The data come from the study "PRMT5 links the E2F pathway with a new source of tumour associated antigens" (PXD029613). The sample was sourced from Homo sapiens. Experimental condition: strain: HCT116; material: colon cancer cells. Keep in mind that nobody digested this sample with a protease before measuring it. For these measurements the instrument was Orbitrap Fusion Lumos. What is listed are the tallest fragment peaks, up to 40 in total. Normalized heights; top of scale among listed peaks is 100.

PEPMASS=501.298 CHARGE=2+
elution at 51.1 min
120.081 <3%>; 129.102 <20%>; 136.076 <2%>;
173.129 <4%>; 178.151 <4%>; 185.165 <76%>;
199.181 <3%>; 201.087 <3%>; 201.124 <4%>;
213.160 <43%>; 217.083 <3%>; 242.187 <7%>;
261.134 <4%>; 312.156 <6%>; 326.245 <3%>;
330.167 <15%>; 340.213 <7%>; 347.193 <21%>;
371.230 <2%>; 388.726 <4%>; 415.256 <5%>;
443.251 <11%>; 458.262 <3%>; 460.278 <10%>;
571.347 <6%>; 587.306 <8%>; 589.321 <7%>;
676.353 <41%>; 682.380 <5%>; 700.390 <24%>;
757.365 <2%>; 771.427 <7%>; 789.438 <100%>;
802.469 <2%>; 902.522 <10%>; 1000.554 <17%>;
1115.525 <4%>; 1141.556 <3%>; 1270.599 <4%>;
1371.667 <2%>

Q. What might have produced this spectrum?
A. VILSEIKEA
Confidence: high, 99%

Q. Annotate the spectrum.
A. y3 347.19, y4 460.28, y5 589.32, y6 676.35, y7 789.44, y8 902.52, b2 213.16, b3 326.25, y2-H2O 201.09, y3-NH3 330.17, y4-NH3 443.25, y7-H2O 771.43, a2 185.17, LS-CO internal 173.13, LS internal 201.12, SE internal 217.08, IK internal 242.19, EIK internal 371.23, SEIK internal 458.26

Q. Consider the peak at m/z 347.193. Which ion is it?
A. m/z 347.193 is y3: the last 3 residues (KEA), charge 1+.

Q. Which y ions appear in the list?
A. y3, y4, y5, y6, y7 and y8.

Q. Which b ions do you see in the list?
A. b2 and b3.

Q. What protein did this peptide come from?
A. Ribosome quality control complex subunit TCF25 (TCF25, Q9BQ70), residues 559 to 567.